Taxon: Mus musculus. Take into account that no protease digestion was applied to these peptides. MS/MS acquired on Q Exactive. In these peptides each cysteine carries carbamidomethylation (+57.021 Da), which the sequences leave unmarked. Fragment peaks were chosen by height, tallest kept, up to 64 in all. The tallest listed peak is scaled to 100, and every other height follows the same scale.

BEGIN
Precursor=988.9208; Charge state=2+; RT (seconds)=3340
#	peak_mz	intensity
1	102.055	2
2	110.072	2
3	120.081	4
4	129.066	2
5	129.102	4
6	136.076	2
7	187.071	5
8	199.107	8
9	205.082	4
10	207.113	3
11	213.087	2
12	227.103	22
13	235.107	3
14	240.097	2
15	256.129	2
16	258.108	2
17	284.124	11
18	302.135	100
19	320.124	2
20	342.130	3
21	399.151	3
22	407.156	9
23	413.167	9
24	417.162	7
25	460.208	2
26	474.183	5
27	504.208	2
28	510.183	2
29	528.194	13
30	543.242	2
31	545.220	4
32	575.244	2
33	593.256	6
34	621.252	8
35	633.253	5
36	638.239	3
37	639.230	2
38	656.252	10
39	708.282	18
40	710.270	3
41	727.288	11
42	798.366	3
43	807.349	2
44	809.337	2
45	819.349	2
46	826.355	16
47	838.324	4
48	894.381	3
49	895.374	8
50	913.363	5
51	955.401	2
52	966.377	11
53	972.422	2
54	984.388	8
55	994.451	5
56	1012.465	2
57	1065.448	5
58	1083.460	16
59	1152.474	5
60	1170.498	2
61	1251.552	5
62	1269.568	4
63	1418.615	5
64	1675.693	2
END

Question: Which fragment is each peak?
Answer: 205.082 y2 +EG; 302.135 y3 +P; 417.162 y4 +D; 474.183 y5 +G; 621.252 y6 +F; 708.282 y7 +S; 807.349 y8 +V; 894.381 y9 +S; 258.108 b2 +EQ; 913.363 b8; 984.388 b9 +A; 1083.460 b10 +V; 1170.498 b11 +S; 1269.568 b12 +V; 1675.693 b16; 187.071 y2-H2O; 284.124 y3-H2O; 399.151 y4-H2O; 1418.615 y14-H2O; 240.097 b2-H2O; 966.377 b9-H2O; 1065.448 b10-H2O; 1152.474 b11-H2O; 1251.552 b12-H2O; 102.055 a1; 199.107 int PE-CO; 207.113 int SF-CO; 213.087 int DP; 227.103 int PE; 235.107 int SF; 320.124 int FGD; 342.130 int DPE; 407.156 int SFGD; 413.167 int PGEE; 528.194 int PGEED; 656.252 int PGEEDQ; 120.081 imm F

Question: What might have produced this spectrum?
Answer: EQPGEEDQAVSVSFGDPEG 0.85; alternatively EQPGEDEQAVSVSFGDPEG 0.10
The order of two neighbouring residues is in doubt.

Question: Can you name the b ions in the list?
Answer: b2, b8, b9, b10, b11, b12 and b16.

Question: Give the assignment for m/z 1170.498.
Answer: m/z 1170.498 = b11; the first 11 residues (EQPGEEDQAVS), charge 1+.